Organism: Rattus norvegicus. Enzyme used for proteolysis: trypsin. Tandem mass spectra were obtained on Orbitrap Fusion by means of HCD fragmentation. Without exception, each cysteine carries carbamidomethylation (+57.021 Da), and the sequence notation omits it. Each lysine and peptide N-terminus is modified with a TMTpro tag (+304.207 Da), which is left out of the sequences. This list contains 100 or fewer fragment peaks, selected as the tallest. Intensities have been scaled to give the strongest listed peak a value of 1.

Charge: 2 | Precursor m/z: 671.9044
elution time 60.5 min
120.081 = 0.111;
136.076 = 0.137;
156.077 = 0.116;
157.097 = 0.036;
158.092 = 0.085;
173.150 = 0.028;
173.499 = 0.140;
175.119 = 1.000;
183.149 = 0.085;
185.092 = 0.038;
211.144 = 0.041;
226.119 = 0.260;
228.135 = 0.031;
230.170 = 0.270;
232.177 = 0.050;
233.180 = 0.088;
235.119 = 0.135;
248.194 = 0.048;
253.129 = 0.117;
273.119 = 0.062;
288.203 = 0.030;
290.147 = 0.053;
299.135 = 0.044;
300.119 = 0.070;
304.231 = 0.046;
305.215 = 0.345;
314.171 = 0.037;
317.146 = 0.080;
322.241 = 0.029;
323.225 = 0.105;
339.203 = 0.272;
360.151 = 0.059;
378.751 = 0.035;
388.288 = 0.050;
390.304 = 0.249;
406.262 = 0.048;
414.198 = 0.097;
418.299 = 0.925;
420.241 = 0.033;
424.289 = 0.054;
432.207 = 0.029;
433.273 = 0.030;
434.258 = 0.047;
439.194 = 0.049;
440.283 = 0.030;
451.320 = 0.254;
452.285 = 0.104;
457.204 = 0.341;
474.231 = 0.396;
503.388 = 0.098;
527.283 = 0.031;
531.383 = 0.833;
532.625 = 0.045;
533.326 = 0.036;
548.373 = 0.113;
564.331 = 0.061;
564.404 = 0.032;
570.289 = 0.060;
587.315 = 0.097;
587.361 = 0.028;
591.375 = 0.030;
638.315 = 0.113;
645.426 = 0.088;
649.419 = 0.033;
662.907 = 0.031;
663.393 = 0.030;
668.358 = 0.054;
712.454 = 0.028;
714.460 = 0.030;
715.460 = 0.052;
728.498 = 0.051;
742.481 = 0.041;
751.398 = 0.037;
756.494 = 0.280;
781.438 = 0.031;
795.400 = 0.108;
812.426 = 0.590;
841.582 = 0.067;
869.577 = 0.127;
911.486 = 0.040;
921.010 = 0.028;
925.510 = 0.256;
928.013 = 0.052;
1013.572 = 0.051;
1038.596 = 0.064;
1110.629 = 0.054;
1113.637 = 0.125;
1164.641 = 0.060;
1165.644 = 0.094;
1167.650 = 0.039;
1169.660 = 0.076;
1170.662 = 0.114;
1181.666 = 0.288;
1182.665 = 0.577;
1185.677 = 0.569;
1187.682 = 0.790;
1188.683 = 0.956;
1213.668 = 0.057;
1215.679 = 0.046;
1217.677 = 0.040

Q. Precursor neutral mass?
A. The value is 1341.794 Da, the product of (m/z − 1.00728) and 2.

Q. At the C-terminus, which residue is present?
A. Arginine, written R.

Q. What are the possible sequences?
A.
1. LLPQLPSDR, 98%

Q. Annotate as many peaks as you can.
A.
- y1-NH3, 158.09
- y1, 175.12
- y2-NH3, 273.12
- y2, 290.15
- int PSD, 300.12
- whole tag, 305.22
- int LPQ, 339.20
- y3-NH3, 360.15
- a1, 390.30
- b1, 418.30
- int LPQL, 452.29
- y4-NH3, 457.20
- y4, 474.23
- a2, 503.39
- b2, 531.38
- y5-NH3, 570.29
- y5, 587.32
- int PQLPSD, 638.32
- precursor-NH3 2+, 663.39
- a4, 728.50
- b4, 756.49
- y7-NH3, 795.40
- y7, 812.43
- a5, 841.58
- b5, 869.58
- y8, 925.51

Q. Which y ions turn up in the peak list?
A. y1, y2, y4, y5, y7 and y8.

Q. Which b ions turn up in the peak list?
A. b1, b2, b4 and b5.

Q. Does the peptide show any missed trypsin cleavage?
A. The peptide contains none.